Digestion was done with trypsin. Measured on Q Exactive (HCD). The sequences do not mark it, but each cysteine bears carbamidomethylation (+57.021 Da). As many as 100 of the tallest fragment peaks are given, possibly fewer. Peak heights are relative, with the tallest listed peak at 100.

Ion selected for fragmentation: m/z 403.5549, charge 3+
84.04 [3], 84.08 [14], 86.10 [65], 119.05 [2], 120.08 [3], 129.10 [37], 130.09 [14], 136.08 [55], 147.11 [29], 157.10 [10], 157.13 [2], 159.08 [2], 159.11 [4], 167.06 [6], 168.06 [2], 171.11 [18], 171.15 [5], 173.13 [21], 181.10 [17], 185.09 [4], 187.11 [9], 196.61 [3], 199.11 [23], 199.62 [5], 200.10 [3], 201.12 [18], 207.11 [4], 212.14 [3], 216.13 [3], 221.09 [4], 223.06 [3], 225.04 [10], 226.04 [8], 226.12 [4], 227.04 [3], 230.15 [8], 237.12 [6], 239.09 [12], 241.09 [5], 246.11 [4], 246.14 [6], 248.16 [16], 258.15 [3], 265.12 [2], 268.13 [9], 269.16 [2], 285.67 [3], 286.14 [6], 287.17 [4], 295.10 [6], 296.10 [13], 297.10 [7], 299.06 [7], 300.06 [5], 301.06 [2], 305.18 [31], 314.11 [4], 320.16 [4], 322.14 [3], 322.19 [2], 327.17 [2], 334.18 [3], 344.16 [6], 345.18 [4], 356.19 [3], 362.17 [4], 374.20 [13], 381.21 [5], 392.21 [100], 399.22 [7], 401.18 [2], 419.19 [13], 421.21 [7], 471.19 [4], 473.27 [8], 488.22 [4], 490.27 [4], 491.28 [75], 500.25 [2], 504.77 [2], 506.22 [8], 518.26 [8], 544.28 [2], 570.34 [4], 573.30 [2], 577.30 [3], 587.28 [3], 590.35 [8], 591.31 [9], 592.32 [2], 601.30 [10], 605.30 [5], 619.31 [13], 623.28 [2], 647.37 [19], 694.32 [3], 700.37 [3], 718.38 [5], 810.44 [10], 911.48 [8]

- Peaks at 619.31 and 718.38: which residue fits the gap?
  The separation is 99.07, consistent with valine (V) at residue mass 99.07.

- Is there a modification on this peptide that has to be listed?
  No.

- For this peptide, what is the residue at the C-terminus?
  Lysine, symbol K.

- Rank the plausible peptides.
  ISPTYGVVSGTK
Confidence: 99%

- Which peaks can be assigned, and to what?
  immonium K-NH3 (84.08); immonium L/I (86.10); y(1)-H2O (129.10); y(1)-NH3 (130.09); immonium Y (136.08); y(1) (147.11); int GV (157.10); int GT (159.08); int VS-CO (159.11); int PT-CO (171.11); a(2) (173.13); int PT-H2O (181.10); int SP (185.09); int VS (187.11); y(4)²⁺ (196.61); int PT (199.11); b(2) (201.12); int YG (221.09); y(2)-H2O (230.15); int TY-CO (237.12); int SGT (246.11); y(5)²⁺ (246.14); y(2) (248.16); int TY (265.12); int SPT-H2O (268.13); int SPT (286.14); y(3)-H2O (287.17); y(3) (305.18); int YGV (320.16); int TYG (322.14); int PTY-H2O (344.16); int VSGT (345.18); int PTY (362.17); y(4)-H2O (374.20); b(4)-H2O (381.21); y(4) (392.21); b(4) (399.22); int PTYG (419.19); int TYGV (421.21); y(5)-H2O (473.27); y(5) (491.28); y(10)²⁺ (504.77); int PTYGV (518.26); b(5)-H2O (544.28); y(6) (590.35); b(6)-H2O (601.30); b(6) (619.31); y(7) (647.37); b(7)-H2O (700.37); b(7) (718.38); y(8) (810.44); y(9) (911.48)

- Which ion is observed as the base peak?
  At m/z 392.21: y(4), corresponding to the last 4 residues (SGTK), charge 1+.

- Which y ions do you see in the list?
  y1, y2, y3, y4, y5, y6, y7, y8, y9 and y10.